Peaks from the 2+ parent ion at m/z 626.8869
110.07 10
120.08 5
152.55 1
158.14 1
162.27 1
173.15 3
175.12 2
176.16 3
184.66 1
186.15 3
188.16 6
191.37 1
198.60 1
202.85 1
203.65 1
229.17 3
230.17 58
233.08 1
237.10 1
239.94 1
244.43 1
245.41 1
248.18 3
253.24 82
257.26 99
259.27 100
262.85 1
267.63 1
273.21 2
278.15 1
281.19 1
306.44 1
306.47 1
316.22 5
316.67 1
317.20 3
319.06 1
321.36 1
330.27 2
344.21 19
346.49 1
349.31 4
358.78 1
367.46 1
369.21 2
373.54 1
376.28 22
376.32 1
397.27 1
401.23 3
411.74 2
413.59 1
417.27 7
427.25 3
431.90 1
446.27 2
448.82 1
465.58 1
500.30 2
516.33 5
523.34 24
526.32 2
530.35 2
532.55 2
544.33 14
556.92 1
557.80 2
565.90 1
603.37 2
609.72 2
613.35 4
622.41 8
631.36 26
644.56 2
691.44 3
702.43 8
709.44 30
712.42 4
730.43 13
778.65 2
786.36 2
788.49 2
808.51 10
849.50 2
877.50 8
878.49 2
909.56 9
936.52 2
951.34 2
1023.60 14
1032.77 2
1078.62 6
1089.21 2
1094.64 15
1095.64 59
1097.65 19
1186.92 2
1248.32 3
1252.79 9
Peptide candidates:
#1 [TMT6plex]-NTVSVFK[TMT6plex]: 0.99
PTMs: a TMT 6/10/11-plex tag on the N-terminus and a TMT 6/10/11-plex tag on K7; Chemical formula: C52[13C]8H99N11[15N]2O15; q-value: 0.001; Measured neutral mass: 1251.759 Da; Residues whose order the peaks leave open: none
Labelled peaks: 120.08 [immonium F], 230.17 [intact tag], 316.22 [a1], 344.21 [b1], 376.28 [y1], 417.27 [a2], 427.25 [b2-H2O], 516.33 [a3], 523.34 [y2], 526.32 [b3-H2O], 544.33 [b3], 603.37 [a4], 613.35 [b4-H2O], 622.41 [y3], 631.36 [b4], 702.43 [a5], 709.44 [y4], 712.42 [b5-H2O], 730.43 [b5], 808.51 [y5], 849.50 [a6], 877.50 [b6], 909.56 [y6]

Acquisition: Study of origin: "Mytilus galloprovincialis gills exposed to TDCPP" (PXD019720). Source organism: Mytilus galloprovincialis. Sample conditions: run type: fraction series; material: gills; mixed conditions: control, solvent control (acetone) and TDCPP 10 µg/L at 7 and 28 days; extract: high pH reversed-phase peptide fraction; fraction: fraction 7. The sample was digested using trypsin. Spectrometer: LTQ Orbitrap Elite.